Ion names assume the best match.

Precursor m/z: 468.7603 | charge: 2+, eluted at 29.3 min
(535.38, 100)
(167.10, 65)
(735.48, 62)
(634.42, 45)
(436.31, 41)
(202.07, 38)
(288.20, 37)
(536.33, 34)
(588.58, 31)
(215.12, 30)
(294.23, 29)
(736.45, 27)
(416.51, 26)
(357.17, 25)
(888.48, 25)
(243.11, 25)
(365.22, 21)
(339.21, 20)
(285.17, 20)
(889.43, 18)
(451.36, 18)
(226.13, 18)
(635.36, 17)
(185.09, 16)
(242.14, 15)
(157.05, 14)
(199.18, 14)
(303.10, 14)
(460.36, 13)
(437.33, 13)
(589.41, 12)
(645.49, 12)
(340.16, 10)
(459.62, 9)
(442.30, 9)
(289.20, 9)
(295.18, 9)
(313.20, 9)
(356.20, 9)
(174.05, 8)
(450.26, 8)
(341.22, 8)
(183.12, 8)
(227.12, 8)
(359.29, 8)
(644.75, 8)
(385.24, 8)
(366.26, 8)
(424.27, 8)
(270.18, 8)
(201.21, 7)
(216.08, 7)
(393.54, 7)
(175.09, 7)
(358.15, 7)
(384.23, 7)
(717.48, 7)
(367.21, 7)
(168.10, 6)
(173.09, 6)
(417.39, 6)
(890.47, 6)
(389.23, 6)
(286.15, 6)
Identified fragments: y2 at 294.23 | y3 at 365.22 | y4 at 436.31 | y5 at 535.38 | y6 at 634.42 | y7 at 735.48 | b2 at 202.07 | b3 at 303.10 | y7-18 at 717.48 | y7-18^2 at 359.29 | b2-17 at 185.09 | b3-18 at 285.17 | b4-18 at 384.23 | b4-17 at 385.24 | a2 at 174.05 | y4 M+1 at 437.33 | y5 M+1 at 536.33 | y6 M+1 at 635.36 | y7 M+1 at 736.45
Rank 1: SNTVVAAFK - 0.99
Theoretical neutral mass: 935.5076 Da; Bonds covered: 6 of 8; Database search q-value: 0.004; Order not fixed by the main ion series: S1-N2, F8-K9

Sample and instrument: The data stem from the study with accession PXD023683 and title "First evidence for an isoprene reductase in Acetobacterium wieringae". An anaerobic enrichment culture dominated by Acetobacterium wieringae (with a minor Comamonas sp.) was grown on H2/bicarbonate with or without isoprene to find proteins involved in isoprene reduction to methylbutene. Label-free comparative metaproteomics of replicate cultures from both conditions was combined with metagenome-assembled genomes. Conditions of this sample: organism: enrichment culture (Acetobacterium wieringae and Comamonas sp.); material: cells; medium: H2/bicarbonate minimal medium; treatment: no isoprene; time: 10 days. Digestion protease: trypsin. Mass spectrometer Orbitrap Fusion Lumos, fragmentation HCD. Fragment masses are of low resolution, good to about 0.5 m/z.